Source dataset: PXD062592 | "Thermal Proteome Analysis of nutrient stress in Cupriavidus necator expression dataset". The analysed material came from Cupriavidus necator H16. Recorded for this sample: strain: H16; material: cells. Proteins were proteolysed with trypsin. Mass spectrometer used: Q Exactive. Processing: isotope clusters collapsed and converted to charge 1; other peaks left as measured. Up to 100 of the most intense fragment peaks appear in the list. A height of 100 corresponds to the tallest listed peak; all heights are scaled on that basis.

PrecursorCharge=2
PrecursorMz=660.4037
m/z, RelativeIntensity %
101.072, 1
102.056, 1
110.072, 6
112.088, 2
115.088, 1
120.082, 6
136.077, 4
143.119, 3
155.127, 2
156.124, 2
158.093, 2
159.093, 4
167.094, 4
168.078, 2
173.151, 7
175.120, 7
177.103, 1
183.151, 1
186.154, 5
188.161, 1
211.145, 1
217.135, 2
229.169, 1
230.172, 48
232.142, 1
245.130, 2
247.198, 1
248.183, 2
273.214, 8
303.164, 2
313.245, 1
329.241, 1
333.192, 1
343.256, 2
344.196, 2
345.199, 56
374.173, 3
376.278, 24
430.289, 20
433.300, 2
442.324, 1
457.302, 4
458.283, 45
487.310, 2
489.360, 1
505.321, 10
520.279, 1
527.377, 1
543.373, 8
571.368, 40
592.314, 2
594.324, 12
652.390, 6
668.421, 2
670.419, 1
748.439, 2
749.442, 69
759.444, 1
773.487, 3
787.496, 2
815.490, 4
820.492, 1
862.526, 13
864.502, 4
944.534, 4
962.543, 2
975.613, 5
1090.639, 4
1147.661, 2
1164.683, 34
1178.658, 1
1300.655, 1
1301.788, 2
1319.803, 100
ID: (tmt)-DILPFEK(tmt), probability 99%
Modified residues: a TMT 6/10/11-plex tag on the N-terminus and a TMT 6/10/11-plex tag on K7
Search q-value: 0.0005
Protein's organism: Cupriavidus necator
Observed mass: 1318.793 Da
Ions assigned: {"376.278": "y1", "505.321": "y2", "652.390": "y3", "749.442": "y4", "862.526": "y5", "975.613": "y6", "345.199": "b1", "458.283": "b2", "571.368": "b3", "668.421": "b4", "815.490": "b5", "944.534": "b6", "487.310": "y2-H2O", "430.289": "a2", "543.373": "a3", "787.496": "a5", "1319.803": "precursor", "183.151": "internal-LP-CO", "211.145": "internal-LP", "217.135": "internal-PF-CO", "245.130": "internal-PF", "374.173": "internal-PFE", "102.056": "imm(E)", "120.082": "imm(F)", "230.172": "intact tag"}